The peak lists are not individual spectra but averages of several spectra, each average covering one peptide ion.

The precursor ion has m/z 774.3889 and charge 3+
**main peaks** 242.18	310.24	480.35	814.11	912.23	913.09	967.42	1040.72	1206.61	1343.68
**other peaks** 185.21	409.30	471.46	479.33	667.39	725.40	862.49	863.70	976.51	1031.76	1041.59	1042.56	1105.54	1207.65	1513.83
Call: LQEQPVIVAHTENHYDGSGVK
Reliability: almost certain
Formula: C101H157N29O34; Theoretical neutral mass: 2320.1448 Da
Labelled peaks: 242.18 b2; 471.46 a4; 667.39 a6; 725.40 y7; 814.11 y15++; 862.49 y8; 863.70 y16++; 912.23 y17++; 967.42 y18-H2O++ or y18-NH3++; 976.51 y9; 1031.76 y19-H2O++; 1040.72 y19++; 1105.54 y10; 1206.61 y11; 1207.65 y11 isotope; 1343.68 y12; 1513.83 y14

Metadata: Derived from Zea mays. Fragmentation was carried out by HCD. Expect fragment mass errors of up to 0.5 m/z.